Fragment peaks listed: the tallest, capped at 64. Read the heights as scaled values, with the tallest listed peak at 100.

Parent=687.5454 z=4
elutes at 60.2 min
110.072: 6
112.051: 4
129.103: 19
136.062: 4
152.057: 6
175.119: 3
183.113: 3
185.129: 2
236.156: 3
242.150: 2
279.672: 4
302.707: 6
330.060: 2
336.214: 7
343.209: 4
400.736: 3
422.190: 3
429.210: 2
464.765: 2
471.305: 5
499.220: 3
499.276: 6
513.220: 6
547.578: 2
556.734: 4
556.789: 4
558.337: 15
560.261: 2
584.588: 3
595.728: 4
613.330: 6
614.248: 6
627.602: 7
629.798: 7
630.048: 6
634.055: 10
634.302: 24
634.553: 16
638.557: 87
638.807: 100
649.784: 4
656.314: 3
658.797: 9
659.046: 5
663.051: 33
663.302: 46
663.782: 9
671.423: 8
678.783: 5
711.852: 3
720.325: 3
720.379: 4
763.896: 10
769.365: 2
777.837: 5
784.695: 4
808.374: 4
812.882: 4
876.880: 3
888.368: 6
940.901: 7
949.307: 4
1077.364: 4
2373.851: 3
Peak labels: imm H (110.072) | y1 (175.119) | b2-NH3 (183.113) | y4-H3PO4(2+) (236.156) | y5-H3PO4(2+) (279.672) | y6-H3PO4(2+) (336.214) | y3-H3PO4 (343.209) | y7-H3PO4(2+) (400.736) | b4 (429.210) | y8-H3PO4(2+) (464.765) | y4-H3PO4 (471.305) | b9(2+) (513.220) | b10(2+) (556.734) | y5-H3PO4 (558.337) | b11(2+) (614.248) | y5 (656.314) | prec-H3PO4(4+) (663.051) | prec-H3PO4(4+) M+1 (663.302) | b12(2+) (663.782) | y6-H3PO4 (671.423) | y12-H3PO4(2+) (711.852) | b13(2+) (720.325) | y13-H3PO4(2+) (769.365) | b14(2+) (777.837) | y14-H3PO4(2+) (812.882) | b8 (888.368) | b17-H3PO4(2+) (940.901)
Likeliest peptide: KANDESNEHSDVIDS[+79.9663]QELSKVS[+79.9663]R (prob. 0.98)
Formula: C104H173N33O50P2
Calculated monoisotopic mass: 2746.1484 Da
Bonds covered: 10 of 22
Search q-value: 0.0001
Source protein: Osteopontin (SPP1, P10451)
Residues whose order the peaks leave open: K1-D4, E5-E8, S15-L18, S19-S22

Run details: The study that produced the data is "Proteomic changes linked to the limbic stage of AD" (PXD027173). Sample from Homo sapiens. Protease used: trypsin. Measured on Q Exactive HF (HCD).